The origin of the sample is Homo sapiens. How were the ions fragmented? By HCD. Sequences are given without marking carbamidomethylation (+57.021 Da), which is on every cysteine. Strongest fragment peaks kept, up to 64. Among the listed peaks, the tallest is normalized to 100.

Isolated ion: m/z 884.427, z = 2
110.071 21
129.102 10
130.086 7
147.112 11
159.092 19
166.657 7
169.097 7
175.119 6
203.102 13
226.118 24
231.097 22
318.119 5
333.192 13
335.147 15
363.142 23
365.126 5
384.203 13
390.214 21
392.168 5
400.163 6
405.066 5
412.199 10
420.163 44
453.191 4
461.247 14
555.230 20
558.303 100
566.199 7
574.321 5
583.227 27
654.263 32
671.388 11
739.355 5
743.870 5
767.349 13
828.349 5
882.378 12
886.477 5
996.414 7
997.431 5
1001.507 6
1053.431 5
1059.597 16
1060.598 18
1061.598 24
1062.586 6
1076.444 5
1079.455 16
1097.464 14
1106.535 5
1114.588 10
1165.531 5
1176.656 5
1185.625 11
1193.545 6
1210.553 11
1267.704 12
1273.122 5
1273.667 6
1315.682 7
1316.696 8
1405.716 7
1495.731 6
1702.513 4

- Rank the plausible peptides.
  [Gln->pyro-Glu]-QNHGYALDNTLPAGWK
Assignment confidence: near certain
Other candidates: none found

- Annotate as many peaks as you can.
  {"Imm-H": 110.071, "y1-H2O": 129.102, "y1-NH3": 130.086, "y1": 147.112, "Imm-W": 159.092, "internal PA": 169.097, "internal PAG": 226.118, "y2": 333.192, "a3": 335.147, "b3": 363.142, "y3": 390.214, "a4": 392.168, "internal PAGW": 412.199, "b4": 420.163, "y4": 461.247, "a5": 555.230, "y5": 558.303, "b5-NH3": 566.199, "b5": 583.227, "b6": 654.263, "y6": 671.388, "a7": 739.355, "b7": 767.349, "b8": 882.378, "y8": 886.477, "b9": 996.414, "y9": 1001.507, "b10-H2O": 1079.455, "b10": 1097.464, "y10": 1114.588, "y11": 1185.625, "b11": 1210.553, "y13": 1405.716}

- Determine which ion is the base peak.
  m/z 558.303 = y5; the last 5 residues (PAGWK), charge 1+.

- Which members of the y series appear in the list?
  y1, y2, y3, y4, y5, y6, y8, y9, y10, y11 and y13.

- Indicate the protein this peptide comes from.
  Carbamoyl-phosphate synthase [ammonia], mitochondrial (CPS1, P31327), residues 335 to 350.

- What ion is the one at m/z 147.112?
  The peak at m/z 147.112 is assigned to y1, which represents the last residue (K), charge 1+.